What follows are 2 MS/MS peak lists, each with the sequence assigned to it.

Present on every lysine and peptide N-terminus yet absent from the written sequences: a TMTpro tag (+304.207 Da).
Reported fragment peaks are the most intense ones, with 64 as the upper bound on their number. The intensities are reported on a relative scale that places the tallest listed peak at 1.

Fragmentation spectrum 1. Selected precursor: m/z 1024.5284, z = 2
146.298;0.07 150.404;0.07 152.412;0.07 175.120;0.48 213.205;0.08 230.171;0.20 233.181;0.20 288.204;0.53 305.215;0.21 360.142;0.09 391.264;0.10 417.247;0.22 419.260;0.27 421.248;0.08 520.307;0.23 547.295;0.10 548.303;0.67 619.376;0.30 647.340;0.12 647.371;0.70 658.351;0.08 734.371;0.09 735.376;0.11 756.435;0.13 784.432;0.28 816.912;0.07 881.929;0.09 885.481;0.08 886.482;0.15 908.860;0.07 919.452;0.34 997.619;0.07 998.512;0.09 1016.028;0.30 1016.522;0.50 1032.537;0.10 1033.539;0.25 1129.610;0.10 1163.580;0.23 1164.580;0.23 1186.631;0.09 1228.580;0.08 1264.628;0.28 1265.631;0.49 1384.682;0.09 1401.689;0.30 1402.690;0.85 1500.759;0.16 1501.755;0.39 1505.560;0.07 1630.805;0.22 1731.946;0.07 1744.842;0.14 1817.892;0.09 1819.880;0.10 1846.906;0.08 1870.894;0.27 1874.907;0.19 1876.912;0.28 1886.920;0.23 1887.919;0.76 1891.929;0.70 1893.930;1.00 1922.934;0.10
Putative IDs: {"NEVHTMLGQSTEEIR": "99%"}
Marked peaks:
b3 647.371
b2 548.303
y2 288.204
b6 1016.522
y1 175.120
y8 919.452
y12 1401.689
a3 619.376
y11 1264.628
b4 784.432
b1 419.260
y10 13C 1164.580
a2 520.307
y10 1163.580
y3 417.247
cleaved tag 305.215
y13 1500.759
a4 756.435
y5 647.340
a1 391.264
b7 1129.610
y9 1032.537
int TEE 360.142
b10-NH3 1384.682
y6 734.371
b6-H2O 998.512
b8 1186.631
b5 885.481

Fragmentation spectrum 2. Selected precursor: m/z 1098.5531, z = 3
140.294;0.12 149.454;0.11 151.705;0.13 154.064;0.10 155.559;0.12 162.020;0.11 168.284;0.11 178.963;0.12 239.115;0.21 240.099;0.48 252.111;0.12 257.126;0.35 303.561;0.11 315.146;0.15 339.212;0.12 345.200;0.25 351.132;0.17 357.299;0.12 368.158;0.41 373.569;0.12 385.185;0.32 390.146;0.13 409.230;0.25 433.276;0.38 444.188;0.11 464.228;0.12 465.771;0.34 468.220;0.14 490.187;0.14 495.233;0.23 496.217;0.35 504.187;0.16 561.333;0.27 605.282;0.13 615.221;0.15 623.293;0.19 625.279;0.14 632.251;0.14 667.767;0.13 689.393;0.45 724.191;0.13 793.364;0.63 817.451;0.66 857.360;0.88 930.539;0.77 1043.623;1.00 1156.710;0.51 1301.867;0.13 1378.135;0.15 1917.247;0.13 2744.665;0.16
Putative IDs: {"QQQQLLIQQQQQQQQQQPQQNHM[Oxidation]S": "90%"}
Marked peaks:
b6 1043.623
y7 857.360
b5 930.539
b4 817.451
y7-CH4SO 793.364
b7 1156.710
b3 689.393
b1 433.276
int QQ 257.126
int QQQ 385.185
b2 561.333
y4 504.187
y5-NH3 615.221
y5 632.251
int PQQN 468.220
int PQQNH 605.282
y3 390.146
int NH 252.111

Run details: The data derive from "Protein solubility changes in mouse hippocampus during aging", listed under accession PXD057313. The sample is from Mus musculus. Sample details: run type: fraction series; material: hippocampus; fraction: 34. Proteolysis: trypsin. MS/MS on Orbitrap Exploris 480, fragmentation by HCD.